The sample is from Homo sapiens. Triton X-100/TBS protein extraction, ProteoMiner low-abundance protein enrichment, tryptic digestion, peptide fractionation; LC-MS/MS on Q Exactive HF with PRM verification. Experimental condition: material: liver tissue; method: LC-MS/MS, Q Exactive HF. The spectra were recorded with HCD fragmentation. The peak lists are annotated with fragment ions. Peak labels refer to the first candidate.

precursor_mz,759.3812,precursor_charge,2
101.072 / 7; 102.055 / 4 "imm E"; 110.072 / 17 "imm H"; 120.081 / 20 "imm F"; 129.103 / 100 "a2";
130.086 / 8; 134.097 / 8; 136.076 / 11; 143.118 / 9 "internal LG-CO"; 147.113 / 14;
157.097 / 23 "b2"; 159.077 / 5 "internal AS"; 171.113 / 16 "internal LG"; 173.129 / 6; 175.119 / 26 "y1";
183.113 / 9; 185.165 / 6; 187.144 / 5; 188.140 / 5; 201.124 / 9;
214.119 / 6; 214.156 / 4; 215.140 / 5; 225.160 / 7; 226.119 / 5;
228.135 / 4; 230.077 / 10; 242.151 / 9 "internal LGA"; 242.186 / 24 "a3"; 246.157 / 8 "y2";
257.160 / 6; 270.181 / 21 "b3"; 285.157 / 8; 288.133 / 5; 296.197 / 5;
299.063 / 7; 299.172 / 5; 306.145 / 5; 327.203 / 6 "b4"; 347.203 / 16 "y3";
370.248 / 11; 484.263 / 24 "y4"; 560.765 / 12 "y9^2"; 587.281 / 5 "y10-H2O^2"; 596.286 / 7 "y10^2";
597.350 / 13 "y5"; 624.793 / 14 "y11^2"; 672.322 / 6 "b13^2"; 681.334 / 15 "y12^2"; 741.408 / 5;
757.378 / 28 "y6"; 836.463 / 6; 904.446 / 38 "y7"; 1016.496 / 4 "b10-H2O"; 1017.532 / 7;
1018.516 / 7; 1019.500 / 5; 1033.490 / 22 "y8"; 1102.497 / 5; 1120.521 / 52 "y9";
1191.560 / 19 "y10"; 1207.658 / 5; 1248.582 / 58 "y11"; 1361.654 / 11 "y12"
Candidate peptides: {"GVLGASEFC(cam)LHTAR": 0.99}
Molecular formula: C65H104N20O20S
Calculated mass: 1516.7456 Da
Bonds covered: 12 of 13
Protein match: Glutaryl-CoA dehydrogenase, mitochondrial (GCDH, Q92947)
Position in protein: 300-313
Protein's organism: Homo sapiens
Residues the ladder does not order: G1-V2